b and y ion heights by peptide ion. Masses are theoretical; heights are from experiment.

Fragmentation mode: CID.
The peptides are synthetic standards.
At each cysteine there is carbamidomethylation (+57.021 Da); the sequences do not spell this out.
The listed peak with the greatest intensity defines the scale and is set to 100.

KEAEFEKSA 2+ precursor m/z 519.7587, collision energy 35
    177.087 -> 15.0 "y2"
    258.145 -> 3.0 "b2"
    305.182 -> 7.0 "y3"
    329.182 -> 1.0 "b3"
    391.190 -> 4.0 "y7^2"
    431.719 -> 70.0 "b7^2"
    434.225 -> 5.0 "y4"
    458.225 -> 8.0 "b4"
    475.235 -> 100.0 "b8^2"
    581.293 -> 6.0 "y5"
    605.293 -> 5.0 "b5"
    710.336 -> 3.0 "y6"
    734.336 -> 17.0 "b6"
    781.373 -> 13.0 "y7"
    862.430 -> 52.0 "b7"
    910.415 -> 16.0 "y8"

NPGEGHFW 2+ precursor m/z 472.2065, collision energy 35
    205.097 -> 12.0 "y1"
    212.103 -> 14.0 "b2"
    269.124 -> 3.0 "b3"
    352.166 -> 12.0 "y2"
    366.659 -> 5.0 "y6^2"
    370.162 -> 6.0 "b7^2"
    398.167 -> 9.0 "b4"
    415.185 -> 100.0 "y7^2"
    455.188 -> 50.0 "b5"
    489.224 -> 15.0 "y3"
    546.246 -> 16.0 "y4"
    592.247 -> 9.0 "b6"
    675.289 -> 7.0 "y5"
    732.310 -> 25.0 "y6"
    739.316 -> 11.0 "b7"
    829.363 -> 2.0 "y7"

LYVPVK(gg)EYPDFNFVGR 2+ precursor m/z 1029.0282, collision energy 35
    331.209 -> 1.0 "y3"
    478.277 -> 2.0 "y4"
    572.344 -> 1.0 "b5"
    592.320 -> 3.0 "y5"
    739.389 -> 9.0 "y6"
    743.360 -> 11.0 "y11^2"
    792.894 -> 1.0 "y12^2"
    814.482 -> 4.0 "b6"
    841.420 -> 100.0 "y13^2"
    854.416 -> 2.0 "y7"
    890.954 -> 14.0 "y14^2"
    943.525 -> 7.0 "b7"
    951.468 -> 30.0 "y8"
    972.486 -> 6.0 "y15^2"
    1106.588 -> 8.0 "b8"
    1114.532 -> 16.0 "y9"
    1243.574 -> 13.0 "y10"
    1318.668 -> 2.0 "b10"
    1485.712 -> 5.0 "y11"
    1681.833 -> 8.0 "y13"
    1825.916 -> 2.0 "b14"

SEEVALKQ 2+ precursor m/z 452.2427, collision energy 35
    147.076 -> 42.8 "y1"
    217.082 -> 66.2 "b2"
    275.171 -> 64.9 "y2"
    344.205 -> 23.4 "y6^2"
    346.124 -> 33.8 "b3"
    379.208 -> 5.2 "b7^2"
    388.255 -> 41.6 "y3"
    408.727 -> 16.9 "y7^2"
    445.193 -> 33.8 "b4"
    459.293 -> 40.3 "y4"
    516.230 -> 29.9 "b5"
    558.361 -> 58.4 "y5"
    629.314 -> 100.0 "b6"
    687.404 -> 85.7 "y6"
    757.409 -> 72.7 "b7"

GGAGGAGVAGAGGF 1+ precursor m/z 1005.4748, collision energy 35
    371.167 -> 4.0 "b6"
    479.225 -> 67.0 "y6"
    527.257 -> 22.0 "b8"
    578.293 -> 19.0 "y7"
    598.294 -> 64.0 "b9"
    635.315 -> 62.0 "y8"
    655.316 -> 42.0 "b10"
    706.352 -> 52.0 "y9"
    726.353 -> 100.0 "b11"
    763.373 -> 32.0 "y10"
    783.374 -> 74.0 "b12"
    820.395 -> 80.0 "y11"
    840.396 -> 87.0 "b13"
    891.432 -> 24.0 "y12"
    948.453 -> 7.0 "y13"

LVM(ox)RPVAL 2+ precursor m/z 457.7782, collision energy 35
    132.102 -> 2.0 "y1"
    203.139 -> 12.0 "y2"
    213.160 -> 25.0 "b2"
    351.702 -> 2.0 "y6^2"
    356.712 -> 9.0 "b6^2"
    360.195 -> 10.0 "b3"
    392.231 -> 90.0 "b7^2"
    399.260 -> 11.0 "y4"
    401.236 -> 20.0 "y7^2"
    516.296 -> 9.0 "b4"
    555.361 -> 17.0 "y5"
    702.397 -> 100.0 "y6"
    712.417 -> 24.0 "b6"
    783.455 -> 17.0 "b7"
    801.465 -> 4.0 "y7"